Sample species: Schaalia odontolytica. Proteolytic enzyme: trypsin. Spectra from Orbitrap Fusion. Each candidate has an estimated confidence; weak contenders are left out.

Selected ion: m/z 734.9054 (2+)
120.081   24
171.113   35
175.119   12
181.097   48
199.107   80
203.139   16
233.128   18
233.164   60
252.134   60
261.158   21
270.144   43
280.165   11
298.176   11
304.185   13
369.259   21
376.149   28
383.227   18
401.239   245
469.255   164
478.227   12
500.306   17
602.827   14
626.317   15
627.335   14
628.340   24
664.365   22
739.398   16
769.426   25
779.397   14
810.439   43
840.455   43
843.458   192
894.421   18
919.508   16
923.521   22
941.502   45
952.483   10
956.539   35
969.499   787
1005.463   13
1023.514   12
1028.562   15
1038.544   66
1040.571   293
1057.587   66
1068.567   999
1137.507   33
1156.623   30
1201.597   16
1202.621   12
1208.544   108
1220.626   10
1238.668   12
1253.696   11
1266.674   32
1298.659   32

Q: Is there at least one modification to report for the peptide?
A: No, nothing to report.

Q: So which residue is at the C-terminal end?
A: L/I = leucine or isoleucine.

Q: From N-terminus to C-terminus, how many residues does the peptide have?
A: Peptide length = 14 residues.

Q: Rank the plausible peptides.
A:
1. VLRPSSEAEVPTAL	firm, 99%

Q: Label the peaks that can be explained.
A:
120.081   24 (?)
171.113   35 (internal PT-CO)
175.119   12 (?)
181.097   48 (internal PT-H2O)
199.107   80 (internal PT)
203.139   16 (y(2))
233.128   18 (?)
233.164   60 (?)
252.134   60 (internal PTA-H2O)
261.158   21 (?)
270.144   43 (internal PTA)
280.165   11 (internal VPT-H2O)
298.176   11 (internal VPT)
304.185   13 (y(3))
369.259   21 (b(3))
376.149   28 (?)
383.227   18 (y(4)-H2O)
401.239   245 (y(4))
469.255   164 (?)
478.227   12 (?)
500.306   17 (y(5))
602.827   14 (?)
626.317   15 (?)
627.335   14 (?)
628.340   24 (?)
664.365   22 (?)
739.398   16 (?)
769.426   25 (b(7))
779.397   14 (?)
810.439   43 (?)
840.455   43 (b(8))
843.458   192 (?)
894.421   18 (?)
919.508   16 (?)
923.521   22 (?)
941.502   45 (a(9))
952.483   10 (?)
956.539   35 (?)
969.499   787 (b(9))
1005.463   13 (?)
1023.514   12 (?)
1028.562   15 (?)
1038.544   66 (?)
1040.571   293 (a(10))
1057.587   66 (?)
1068.567   999 (b(10))
1137.507   33 (?)
1156.623   30 (?)
1201.597   16 (?)
1202.621   12 (?)
1208.544   108 (?)
1220.626   10 (?)
1238.668   12 (a(12))
1253.696   11 (?)
1266.674   32 (b(12))
1298.659   32 (?)